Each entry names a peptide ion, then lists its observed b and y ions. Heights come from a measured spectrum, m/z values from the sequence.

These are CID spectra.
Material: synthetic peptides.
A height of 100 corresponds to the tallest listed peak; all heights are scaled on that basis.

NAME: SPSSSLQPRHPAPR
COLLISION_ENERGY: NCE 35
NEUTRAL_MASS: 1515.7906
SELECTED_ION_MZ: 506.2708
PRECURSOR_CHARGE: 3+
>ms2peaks
1158.649: 1 "y10"
1077.544: 1 "b10"
1071.617: 1 "y9"
958.533: 1 "y8"
940.485: 1 "b9"
830.474: 8 "y7"
784.384: 2 "b8"
733.422: 1 "y6"
715.387: 9 "y13^2"
687.331: 22 "b7"
671.847: 17 "b13^2"
666.860: 100 "y12^2"
623.344: 86 "y11^2"
623.320: 86 "b12^2"
587.802: 3 "b11^2"
579.828: 56 "y10^2"
577.320: 4 "y5"
559.272: 4 "b6"
539.275: 8 "b10^2"
536.312: 29 "y9^2"
479.770: 17 "y8^2"
446.188: 7 "b5"
440.262: 15 "y4"
415.741: 94 "y7^2"
367.214: 3 "y6^2"
359.156: 18 "b4"
343.209: 4 "y3"
289.164: 3 "y5^2"
272.172: 9 "y2"
272.124: 9 "b3"
220.634: 2 "y4^2"
185.092: 19 "b2"
175.119: 10 "y1"
172.108: 1 "y3^2"

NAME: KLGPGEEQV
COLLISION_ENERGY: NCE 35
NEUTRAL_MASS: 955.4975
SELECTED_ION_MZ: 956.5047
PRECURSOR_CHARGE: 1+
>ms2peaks
839.426: 30 "b8"
828.410: 38 "y8"
715.326: 100 "y7"
711.367: 32 "b7"
658.304: 61 "y6"
582.325: 21 "b6"
561.251: 1 "y5"
504.230: 1 "y4"
453.282: 2 "b5"
396.261: 1 "b4"
375.187: 2 "y3"
299.208: 1 "b3"

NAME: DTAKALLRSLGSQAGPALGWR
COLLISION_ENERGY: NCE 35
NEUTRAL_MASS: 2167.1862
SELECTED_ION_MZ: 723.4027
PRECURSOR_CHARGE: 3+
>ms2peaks
1808.002: 1 "b19"
1637.897: 1 "b17"
1469.807: 1 "b15"
1455.781: 1 "y14"
1412.786: 1 "b14"
1341.749: 1 "b13"
1299.680: 2 "y13"
1213.690: 1 "b12"
1212.648: 1 "y12"
1126.658: 1 "b11"
1099.564: 8 "y11"
1069.636: 1 "b10"
1042.543: 2 "y10"
997.545: 3 "b20^2"
956.552: 2 "b9"
955.511: 3 "y9"
941.044: 25 "y18^2"
904.505: 2 "b19^2"
876.997: 100 "y17^2"
875.994: 4 "b18^2"
869.520: 3 "b8"
841.478: 23 "y16^2"
827.452: 18 "y8"
819.452: 2 "b17^2"
784.936: 21 "y15^2"
783.934: 1 "b16^2"
756.415: 28 "y7"
735.407: 1 "b15^2"
728.394: 2 "y14^2"
713.419: 2 "b7"
706.896: 8 "b14^2"
699.394: 17 "y6"
671.378: 5 "b13^2"
650.344: 2 "y13^2"
607.349: 2 "b12^2"
606.828: 1 "y12^2"
602.341: 2 "y5"
600.335: 2 "b6"
563.833: 2 "b11^2"
550.286: 1 "y11^2"
535.322: 2 "b10^2"
531.304: 3 "y4"
487.251: 4 "b5"
478.780: 1 "b9^2"
478.259: 1 "y9^2"
435.264: 2 "b8^2"
418.220: 5 "y3"
416.214: 1 "b4"
414.230: 1 "y8^2"
378.711: 1 "y7^2"
361.198: 1 "y2"
357.213: 1 "b7^2"
350.200: 2 "y6^2"
288.119: 1 "b3"
266.156: 1 "y4^2"
244.129: 1 "b5^2"
217.082: 1 "b2"
209.614: 1 "y3^2"

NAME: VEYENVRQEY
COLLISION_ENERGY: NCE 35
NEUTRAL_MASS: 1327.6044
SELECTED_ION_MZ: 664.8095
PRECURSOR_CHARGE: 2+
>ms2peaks
1229.543: 1 "y9"
1147.538: 10 "b9"
1100.501: 48 "y8"
1018.495: 13 "b8"
937.437: 17 "y7"
890.437: 21 "b7"
808.395: 28 "y6"
734.336: 25 "b6"
694.352: 12 "y5"
635.267: 7 "b5"
615.275: 4 "y9^2"
595.283: 61 "y4"
574.273: 100 "b9^2"
550.754: 53 "y8^2"
521.224: 11 "b4"
509.751: 8 "b8^2"
469.222: 1 "y7^2"
445.722: 1 "b7^2"
439.182: 5 "y3"
404.701: 1 "y6^2"
392.182: 7 "b3"
347.680: 1 "y5^2"
311.124: 3 "y2"
229.118: 18 "b2"